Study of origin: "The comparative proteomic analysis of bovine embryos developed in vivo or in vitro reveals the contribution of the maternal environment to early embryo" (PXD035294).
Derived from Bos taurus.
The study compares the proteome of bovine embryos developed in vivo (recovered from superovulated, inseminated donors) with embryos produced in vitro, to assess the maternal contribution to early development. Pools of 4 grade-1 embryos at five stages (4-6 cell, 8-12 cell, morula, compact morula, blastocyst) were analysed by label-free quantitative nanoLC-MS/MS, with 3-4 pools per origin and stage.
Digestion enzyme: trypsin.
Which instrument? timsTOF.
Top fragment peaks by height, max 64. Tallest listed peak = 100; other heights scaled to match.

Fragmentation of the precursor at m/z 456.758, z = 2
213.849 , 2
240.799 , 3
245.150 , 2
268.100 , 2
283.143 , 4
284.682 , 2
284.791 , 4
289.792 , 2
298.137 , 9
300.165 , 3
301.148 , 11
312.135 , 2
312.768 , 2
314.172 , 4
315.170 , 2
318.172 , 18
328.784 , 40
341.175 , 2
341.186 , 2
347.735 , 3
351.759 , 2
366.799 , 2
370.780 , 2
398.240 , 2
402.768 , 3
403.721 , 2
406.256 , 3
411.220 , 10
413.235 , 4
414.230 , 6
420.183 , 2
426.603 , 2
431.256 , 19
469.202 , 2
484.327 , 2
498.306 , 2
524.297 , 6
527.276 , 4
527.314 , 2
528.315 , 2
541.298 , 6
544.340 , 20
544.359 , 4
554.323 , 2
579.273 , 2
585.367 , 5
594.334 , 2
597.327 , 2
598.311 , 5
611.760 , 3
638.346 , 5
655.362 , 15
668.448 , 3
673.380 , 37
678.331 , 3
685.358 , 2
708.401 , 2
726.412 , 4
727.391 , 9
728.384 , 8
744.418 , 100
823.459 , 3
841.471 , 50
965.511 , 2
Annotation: 318.172 [y3] | 431.256 [y4] | 544.340 [y5] | 673.380 [y6] | 744.418 [y7] | 841.471 [y8] | 300.165 [y3-H2O] | 301.148 [y3-NH3] | 414.230 [y4-NH3] | 527.314 [y5-NH3] | 726.412 [y7-H2O] | 727.391 [y7-NH3] | 823.459 [y8-H2O] | 298.137 [internal-PAE] | 411.220 [internal-PAEI] | 638.346 [internal-PAEILN]
Putative IDs:
- APAEILNGK [secure, 99%]
Calculated monoisotopic mass: 911.5076 Da
Cleavages seen: 6 of 8
Protein: C-1-tetrahydrofolate synthase, cytoplasmic (MTHFD1, A4FUD0)
Organism: Bos taurus
Measured neutral mass: 911.501 Da